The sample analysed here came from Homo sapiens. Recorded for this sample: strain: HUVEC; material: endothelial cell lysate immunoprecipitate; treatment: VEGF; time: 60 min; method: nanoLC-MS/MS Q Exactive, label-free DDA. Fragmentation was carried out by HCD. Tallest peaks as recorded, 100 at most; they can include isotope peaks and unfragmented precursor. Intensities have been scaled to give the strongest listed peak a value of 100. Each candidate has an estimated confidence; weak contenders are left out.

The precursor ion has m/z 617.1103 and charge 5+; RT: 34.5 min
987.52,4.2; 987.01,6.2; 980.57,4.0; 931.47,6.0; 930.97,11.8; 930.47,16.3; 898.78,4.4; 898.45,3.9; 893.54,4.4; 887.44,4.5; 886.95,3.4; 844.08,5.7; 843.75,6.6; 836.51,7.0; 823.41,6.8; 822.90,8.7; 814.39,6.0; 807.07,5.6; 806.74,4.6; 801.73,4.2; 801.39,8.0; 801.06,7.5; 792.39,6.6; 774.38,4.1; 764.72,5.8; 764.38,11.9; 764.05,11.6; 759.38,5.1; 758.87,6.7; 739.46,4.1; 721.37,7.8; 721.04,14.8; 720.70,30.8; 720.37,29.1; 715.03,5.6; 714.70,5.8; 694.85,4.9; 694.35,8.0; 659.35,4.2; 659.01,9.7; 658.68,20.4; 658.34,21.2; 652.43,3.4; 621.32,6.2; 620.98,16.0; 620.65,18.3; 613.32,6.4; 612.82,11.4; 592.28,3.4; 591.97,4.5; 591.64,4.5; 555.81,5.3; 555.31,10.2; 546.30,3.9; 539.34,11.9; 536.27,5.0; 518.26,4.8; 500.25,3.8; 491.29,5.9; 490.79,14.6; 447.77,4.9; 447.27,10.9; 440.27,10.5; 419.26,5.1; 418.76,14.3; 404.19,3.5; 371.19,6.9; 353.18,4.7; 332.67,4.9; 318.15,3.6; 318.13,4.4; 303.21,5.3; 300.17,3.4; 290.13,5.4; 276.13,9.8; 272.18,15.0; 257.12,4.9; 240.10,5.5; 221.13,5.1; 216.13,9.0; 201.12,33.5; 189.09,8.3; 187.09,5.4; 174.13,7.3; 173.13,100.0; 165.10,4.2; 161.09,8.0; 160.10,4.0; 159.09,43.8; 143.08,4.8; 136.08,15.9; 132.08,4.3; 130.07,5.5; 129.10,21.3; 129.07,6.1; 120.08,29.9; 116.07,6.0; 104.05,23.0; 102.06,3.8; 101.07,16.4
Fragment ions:
303.21 → y2
440.27 → y3
539.34 → y4
652.43 → y5
739.46 → y6
836.51 → y7
418.76 → y7^2+
893.54 → y8
447.27 → y8^2+
980.57 → y9
490.79 → y9^2+
555.31 → y10^2+
612.82 → y11^2+
694.35 → y12^2+
758.87 → y13^2+
822.90 → y14^2+
886.95 → y15^2+
591.64 → y15^3+
930.47 → y16^2+
620.65 → y16^3+
987.01 → y17^2+
658.34 → y17^3+
720.37 → y18^3+
764.05 → y19^3+
806.74 → y20^3+
898.45 → y22^3+
201.12 → b2
536.27 → b5
792.39 → b7
129.10 → y1-H2O
546.30 → y10-H2O^2+
814.39 → y14-NH3^2+
371.19 → b4-H2O
518.26 → b5-H2O
774.38 → b7-H2O
173.13 → a2
161.09 → int(ST-CO)
189.09 → int(ST)
216.13 → int(SK)
257.12 → int(QQ)
272.18 → int(WI-CO)
276.13 → int(FQ)
290.13 → int(MW-CO)
300.17 → int(WI)
318.13 → int(MW)
404.19 → int(FQQ)
101.07 → imm(Q)
102.06 → imm(E)
104.05 → imm(M)
120.08 → imm(F)
136.08 → imm(Y)
159.09 → imm(W)
160.10 → imm(W) iso1
174.13 → a2 iso1
419.26 → y7^2+ iso1
447.77 → y8^2+ iso1
491.29 → y9^2+ iso1
555.81 → y10^2+ iso1
591.97 → y15^3+ iso1
613.32 → y11^2+ iso1
620.98 → y16^3+ iso1
621.32 → y16^3+ iso2
658.68 → y17^3+ iso1
659.01 → y17^3+ iso2
659.35 → y17^3+ iso3
694.85 → y12^2+ iso1
720.70 → y18^3+ iso1
721.04 → y18^3+ iso2
721.37 → y18^3+ iso3
759.38 → y13^2+ iso1
764.38 → y19^3+ iso1
764.72 → y19^3+ iso2
807.07 → y20^3+ iso1
823.41 → y14^2+ iso1
898.78 → y22^3+ iso1
930.97 → y16^2+ iso1
931.47 → y16^2+ iso2
987.52 → y17^2+ iso1
Possible identities:
* SLSTFQQMWISKQEYDESGPSIVHRK [almost certain]
Mods: none
Elemental formula: C136H209N37O43S
Monoisotopic mass: 3080.5026 Da
Precursor mass error: +4.1 ppm
Bond coverage: 22 of 25